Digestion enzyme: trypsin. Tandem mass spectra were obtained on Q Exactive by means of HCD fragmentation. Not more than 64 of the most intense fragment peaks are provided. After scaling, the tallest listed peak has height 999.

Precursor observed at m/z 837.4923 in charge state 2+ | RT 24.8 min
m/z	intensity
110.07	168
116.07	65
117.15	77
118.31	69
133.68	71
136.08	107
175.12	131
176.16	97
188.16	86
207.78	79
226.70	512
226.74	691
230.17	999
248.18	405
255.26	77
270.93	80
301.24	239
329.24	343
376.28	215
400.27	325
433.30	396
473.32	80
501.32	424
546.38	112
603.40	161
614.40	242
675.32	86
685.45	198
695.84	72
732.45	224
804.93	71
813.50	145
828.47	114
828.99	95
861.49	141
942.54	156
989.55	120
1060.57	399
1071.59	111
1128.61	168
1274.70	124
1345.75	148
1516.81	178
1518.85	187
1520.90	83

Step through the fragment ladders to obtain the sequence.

The precursor ion at m/z 837.4923 carries charge 2+, so its neutral mass is 1672.970 Da.

y series (read from the C-terminus; start 19.018, water plus a proton):
y1 376.28: +357.26 = K(+229.16)
y2 433.30: +57.02 = G
y3 546.38: +113.08 = L/I
y4 603.40: +57.02 = G
y5 732.45: +129.05 = E
y6 861.49: +129.04 = E
y7 989.55: +128.06 = Q
y8 1060.57: +71.02 = A
y10 1274.70: +214.13 = a gap that could be L/I + T
y11 1345.75: +71.05 = A
From the last y ion to the whole peptide (MH+): 328.23 = V with the terminal +229.16

Stepping through the b ions from the N-terminus, beginning from a proton (1.007):
b1 329.24: +328.23 = V with the terminal +229.16
b2 400.27: +71.03 = A
b3 501.32: +101.05 = T
b4 614.40: +113.08 = L/I
b5 685.45: +71.05 = A
b6 813.50: +128.05 = Q
b7 942.54: +129.04 = E
b8 1071.59: +129.05 = E
b9 1128.61: +57.02 = G
Last b ion to MH+ minus water: 527.36 = residues left unassigned

(+229.16)-VATIAQEEGLGK(+229.16) is the matched peptide, and its calculated mass is 1672.977 Da. The steps do not tell L from I, so the letters chosen there are not shown by the ladders.

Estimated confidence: 99%
Fragment ions: [(230.17, "whole tag"), (301.24, "a1"), (329.24, "b1"), (376.28, "y1"), (400.27, "b2"), (433.30, "y2"), (473.32, "a3"), (501.32, "b3"), (546.38, "y3"), (603.40, "y4"), (614.40, "b4"), (685.45, "b5"), (732.45, "y5"), (813.50, "b6"), (828.99, "prec-NH3^2"), (861.49, "y6"), (942.54, "b7"), (989.55, "y7"), (1060.57, "y8"), (1071.59, "b8"), (1128.61, "b9"), (1274.70, "y10"), (1345.75, "y11")]